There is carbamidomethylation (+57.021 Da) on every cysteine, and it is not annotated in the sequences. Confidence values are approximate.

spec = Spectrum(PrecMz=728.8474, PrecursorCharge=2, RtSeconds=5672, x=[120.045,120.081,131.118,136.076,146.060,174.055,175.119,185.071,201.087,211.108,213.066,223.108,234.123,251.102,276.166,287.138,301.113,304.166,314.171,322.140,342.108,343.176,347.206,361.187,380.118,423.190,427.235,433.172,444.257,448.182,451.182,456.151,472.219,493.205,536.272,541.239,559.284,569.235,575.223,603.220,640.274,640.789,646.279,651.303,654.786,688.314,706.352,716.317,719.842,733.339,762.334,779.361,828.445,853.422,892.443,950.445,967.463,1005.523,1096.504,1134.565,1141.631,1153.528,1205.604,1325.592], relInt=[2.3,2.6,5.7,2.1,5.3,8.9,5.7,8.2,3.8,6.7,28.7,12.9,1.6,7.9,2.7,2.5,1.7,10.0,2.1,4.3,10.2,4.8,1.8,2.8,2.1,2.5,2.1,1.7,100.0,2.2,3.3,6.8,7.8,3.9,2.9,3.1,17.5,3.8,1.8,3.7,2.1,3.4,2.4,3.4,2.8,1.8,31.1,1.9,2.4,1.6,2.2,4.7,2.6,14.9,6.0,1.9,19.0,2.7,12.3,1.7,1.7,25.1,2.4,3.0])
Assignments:
175.12 y1 +R
276.17 y2 +T
347.21 y3 +A
444.26 y4 +P
559.28 y5 +D
706.35 y6 +F
853.42 y7 +F
967.46 y8 +N
1096.50 y9 +E
1153.53 y10 +G
304.17 b2 +LW[+3.9949]
361.19 b3 +G
950.45 y8-NH3
1325.59 y11-H2O
343.18 b3-H2O
472.22 b4-H2O
719.84 precursor-H2O^2
301.11 internal GEN
448.18 internal GENF
120.08 Imm-F
Proposed peptides:
1) LW[+3.9949]GENFFDPATR (confidence 0.90)
Molecular formula: C67H93N17O20; Calculated mass: 1455.6783 Da; Precursor error: +1.4 ppm

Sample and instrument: The material is from Arabidopsis thaliana. Proteins were cut into peptides with trypsin. Fragmentation: HCD; instrument: Q Exactive HF.